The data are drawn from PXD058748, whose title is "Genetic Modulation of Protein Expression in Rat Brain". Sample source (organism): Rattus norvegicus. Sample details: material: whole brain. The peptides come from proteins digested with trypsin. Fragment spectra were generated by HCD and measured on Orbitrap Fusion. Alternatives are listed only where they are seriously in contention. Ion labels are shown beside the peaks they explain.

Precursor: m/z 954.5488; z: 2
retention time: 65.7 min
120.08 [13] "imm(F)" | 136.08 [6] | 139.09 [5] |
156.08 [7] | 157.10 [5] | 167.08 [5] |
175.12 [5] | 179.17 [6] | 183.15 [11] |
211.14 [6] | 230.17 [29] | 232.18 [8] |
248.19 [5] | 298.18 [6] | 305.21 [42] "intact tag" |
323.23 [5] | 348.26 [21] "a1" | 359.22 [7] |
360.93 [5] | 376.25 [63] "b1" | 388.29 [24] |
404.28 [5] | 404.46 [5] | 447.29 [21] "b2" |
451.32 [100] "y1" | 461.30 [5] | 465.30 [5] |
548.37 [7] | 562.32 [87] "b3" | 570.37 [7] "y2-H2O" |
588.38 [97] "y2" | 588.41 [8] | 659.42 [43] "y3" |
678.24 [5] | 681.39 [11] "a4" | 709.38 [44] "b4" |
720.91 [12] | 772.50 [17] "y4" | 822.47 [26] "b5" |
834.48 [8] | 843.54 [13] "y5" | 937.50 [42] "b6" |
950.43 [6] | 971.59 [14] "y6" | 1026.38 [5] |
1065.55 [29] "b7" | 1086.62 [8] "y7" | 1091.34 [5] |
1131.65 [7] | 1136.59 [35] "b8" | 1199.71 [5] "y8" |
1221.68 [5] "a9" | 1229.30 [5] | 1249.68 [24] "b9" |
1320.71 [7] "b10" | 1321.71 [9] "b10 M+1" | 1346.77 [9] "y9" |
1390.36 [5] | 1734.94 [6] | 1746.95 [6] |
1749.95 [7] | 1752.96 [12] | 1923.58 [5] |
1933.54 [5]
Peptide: [TMTpro]-AADFIDQALAHK[TMTpro], probability 99%
Modified residues: a TMTpro tag on the N-terminus and a TMTpro tag on K12 | Mass error: +3.6 ppm | Explained intensity: 74% | Cleavages seen: 11 of 11 | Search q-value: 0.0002 | From protein: Dual specificity protein phosphatase (Dusp3, A0ABK0LDS2) | Taxon: Rattus norvegicus | Observed mass: 1907.083 Da